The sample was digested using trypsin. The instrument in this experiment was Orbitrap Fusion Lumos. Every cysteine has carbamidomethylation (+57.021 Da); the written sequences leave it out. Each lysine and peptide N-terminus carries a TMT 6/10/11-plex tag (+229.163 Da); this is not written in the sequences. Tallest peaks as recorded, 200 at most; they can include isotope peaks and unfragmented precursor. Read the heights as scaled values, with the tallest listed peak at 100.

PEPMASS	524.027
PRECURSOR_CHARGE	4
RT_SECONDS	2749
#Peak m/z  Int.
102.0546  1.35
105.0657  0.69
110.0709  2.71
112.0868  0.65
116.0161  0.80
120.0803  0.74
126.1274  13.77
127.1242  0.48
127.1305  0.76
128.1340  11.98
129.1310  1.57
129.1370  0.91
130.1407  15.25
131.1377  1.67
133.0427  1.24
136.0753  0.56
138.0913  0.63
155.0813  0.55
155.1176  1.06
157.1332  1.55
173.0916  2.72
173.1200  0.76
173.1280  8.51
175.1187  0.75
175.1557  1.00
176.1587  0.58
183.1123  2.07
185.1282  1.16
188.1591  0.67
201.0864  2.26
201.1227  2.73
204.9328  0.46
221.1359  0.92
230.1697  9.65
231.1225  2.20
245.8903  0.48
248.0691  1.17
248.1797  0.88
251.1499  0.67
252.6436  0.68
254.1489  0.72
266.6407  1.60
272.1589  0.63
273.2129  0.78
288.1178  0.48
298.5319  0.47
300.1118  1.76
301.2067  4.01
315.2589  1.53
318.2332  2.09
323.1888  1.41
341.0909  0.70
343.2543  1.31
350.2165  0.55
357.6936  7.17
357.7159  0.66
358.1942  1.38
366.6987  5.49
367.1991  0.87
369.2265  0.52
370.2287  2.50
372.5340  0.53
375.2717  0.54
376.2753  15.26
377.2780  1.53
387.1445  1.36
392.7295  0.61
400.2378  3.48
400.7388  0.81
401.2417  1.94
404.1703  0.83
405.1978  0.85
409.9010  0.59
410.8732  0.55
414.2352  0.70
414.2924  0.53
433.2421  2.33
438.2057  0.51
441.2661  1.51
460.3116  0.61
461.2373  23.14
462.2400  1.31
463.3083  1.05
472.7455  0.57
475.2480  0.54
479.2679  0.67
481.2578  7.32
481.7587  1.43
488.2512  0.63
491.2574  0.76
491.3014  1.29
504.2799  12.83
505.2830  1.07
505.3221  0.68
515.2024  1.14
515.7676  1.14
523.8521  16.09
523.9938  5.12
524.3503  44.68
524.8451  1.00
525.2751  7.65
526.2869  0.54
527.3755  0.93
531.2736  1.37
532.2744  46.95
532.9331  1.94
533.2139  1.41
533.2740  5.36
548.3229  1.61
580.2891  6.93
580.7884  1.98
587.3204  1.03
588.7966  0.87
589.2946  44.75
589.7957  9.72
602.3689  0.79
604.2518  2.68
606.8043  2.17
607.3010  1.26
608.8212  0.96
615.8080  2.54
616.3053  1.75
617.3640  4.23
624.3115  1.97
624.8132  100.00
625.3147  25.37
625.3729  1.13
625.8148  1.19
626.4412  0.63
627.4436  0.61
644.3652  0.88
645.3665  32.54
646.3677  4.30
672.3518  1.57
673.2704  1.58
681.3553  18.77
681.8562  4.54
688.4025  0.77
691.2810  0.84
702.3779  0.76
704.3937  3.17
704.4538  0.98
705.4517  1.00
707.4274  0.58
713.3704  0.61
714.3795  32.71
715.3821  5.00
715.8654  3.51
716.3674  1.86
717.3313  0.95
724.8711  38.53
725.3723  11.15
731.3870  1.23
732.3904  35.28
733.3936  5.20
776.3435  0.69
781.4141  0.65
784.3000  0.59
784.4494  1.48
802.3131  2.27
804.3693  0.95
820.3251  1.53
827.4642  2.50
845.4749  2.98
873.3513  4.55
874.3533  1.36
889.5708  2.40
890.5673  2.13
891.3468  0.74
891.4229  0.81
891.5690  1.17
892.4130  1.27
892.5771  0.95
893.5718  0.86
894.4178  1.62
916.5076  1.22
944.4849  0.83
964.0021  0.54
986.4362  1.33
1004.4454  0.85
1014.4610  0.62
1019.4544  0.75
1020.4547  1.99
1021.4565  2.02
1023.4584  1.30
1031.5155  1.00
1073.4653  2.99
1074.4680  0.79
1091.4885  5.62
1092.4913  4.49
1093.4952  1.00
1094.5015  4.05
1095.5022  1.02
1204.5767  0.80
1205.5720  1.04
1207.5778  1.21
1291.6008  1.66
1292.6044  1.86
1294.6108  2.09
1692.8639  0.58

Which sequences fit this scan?
ACALSIAESCRPGDK (prob. 99%)

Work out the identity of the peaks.
102.0546 [Imm-E], 112.0868 [Imm-R-NH3], 126.1274 [tag reporter], 127.1242 [tag reporter], 127.1305 [tag reporter], 128.1340 [tag reporter], 129.1310 [tag reporter], 129.1370 [tag reporter], 130.1407 [tag reporter], 131.1377 [tag reporter], 133.0427 [Imm-C(cam)], 155.0813 [int. PG], 157.1332 [int. AL-CO], 173.0916 [int. AE-CO], 173.1280 [int. LS-CO], 183.1123 [int. LS-H2O], 185.1282 [int. AL], 201.0864 [int. AE], 201.1227 [int. LS], 230.1697 [cleaved tag], 248.0691 [int. SC], 254.1489 [int. ALS-H2O], 272.1589 [int. ALS], 273.2129 [a1], 288.1178 [int. AES], 301.2067 [b1], 323.1888 [y4++], 376.2753 [y1], 377.2780 [y1 isotope], 392.7295 [y5-NH3++], 404.1703 [int. SCR], 433.2421 [a2], 461.2373 [b2], 462.2400 [b2 isotope], 472.7455 [y6-NH3++], 481.2578 [y6++], 481.7587 [y6++ isotope], 491.3014 [y2], 504.2799 [a3], 505.2830 [a3 isotope], 515.7676 [y7-H2O++], 532.2744 [b3], 533.2139 [int. ESCR], 533.2740 [b3 isotope], 548.3229 [y3], 580.2891 [y8-H2O++], 580.7884 [y8-H2O++ isotope], 589.2946 [y8++], 589.7957 [y8++ isotope], 615.8080 [y9-H2O++], 616.3053 [y9-H2O++ isotope], 624.8132 [y9++], 625.3147 [y9++ isotope], 625.8148 [y9++ 2nd isotope], 672.3518 [y10-H2O++], 681.3553 [y10++], 681.8562 [y10++ isotope], 704.3937 [a5], 714.3795 [b5-H2O], 715.3821 [b5-H2O isotope], 732.3904 [b5], 733.3936 [b5 isotope], 781.4141 [y12++], 784.4494 [y5-NH3], 827.4642 [b6-H2O], 845.4749 [b6], 916.5076 [b7], 944.4849 [y6-NH3], 1031.5155 [y7-NH3], 1292.6044 [b10]

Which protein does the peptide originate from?
Succinate dehydrogenase [ubiquinone] flavoprotein subunit, mitochondrial (SDHA, A0ABI7VTC6), residues 478 to 492.

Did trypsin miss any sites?
No, none.

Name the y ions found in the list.
y1, y2, y3, y4, y6, y8, y9, y10 and y12.